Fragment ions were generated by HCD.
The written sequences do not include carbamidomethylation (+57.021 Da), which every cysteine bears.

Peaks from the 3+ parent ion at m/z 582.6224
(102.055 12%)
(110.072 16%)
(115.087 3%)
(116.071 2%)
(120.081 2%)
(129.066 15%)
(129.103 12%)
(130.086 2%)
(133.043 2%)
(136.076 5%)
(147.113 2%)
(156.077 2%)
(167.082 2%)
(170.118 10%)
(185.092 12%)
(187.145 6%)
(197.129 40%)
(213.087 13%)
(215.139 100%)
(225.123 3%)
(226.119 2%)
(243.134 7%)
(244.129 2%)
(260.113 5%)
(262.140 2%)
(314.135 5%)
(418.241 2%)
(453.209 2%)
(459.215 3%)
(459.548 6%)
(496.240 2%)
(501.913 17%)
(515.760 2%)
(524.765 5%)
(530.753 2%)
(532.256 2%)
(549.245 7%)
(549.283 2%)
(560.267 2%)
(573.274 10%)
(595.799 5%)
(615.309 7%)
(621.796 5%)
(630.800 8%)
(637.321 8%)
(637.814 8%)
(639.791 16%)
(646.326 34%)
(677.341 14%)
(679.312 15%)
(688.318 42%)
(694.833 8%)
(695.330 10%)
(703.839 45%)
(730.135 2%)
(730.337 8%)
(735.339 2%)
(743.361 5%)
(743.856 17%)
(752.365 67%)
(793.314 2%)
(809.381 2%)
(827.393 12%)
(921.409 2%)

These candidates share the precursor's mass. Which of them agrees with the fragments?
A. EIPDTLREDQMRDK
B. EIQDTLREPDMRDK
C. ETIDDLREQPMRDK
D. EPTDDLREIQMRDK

It is A, EIPDTLREDQMRDK.

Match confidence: 99%
Fragment matches: 102.055 [a1] | 129.103 [y1-18] | 130.086 [y1-17] | 147.113 [y1] | 185.092 [int. PD-28] | 213.087 [int. PD] | 215.139 [a2] | 225.123 [b2-18] | 243.134 [b2] | 244.129 [y2-18] | 262.140 [y2] | 314.135 [int. PDT] | 418.241 [y3] | 501.913 [y12(3+)] | 532.256 [y4-17] | 549.283 [y4] | 595.799 [y9(2+)] | 637.321 [y10-18(2+)] | 637.814 [y10-17(2+)] | 646.326 [y10(2+)] | 677.341 [y5] | 694.833 [y11-18(2+)] | 695.330 [y11-17(2+)] | 703.839 [y11(2+)] | 743.361 [y12-18(2+)] | 743.856 [y12-17(2+)] | 752.365 [y12(2+)] | 921.409 [y7]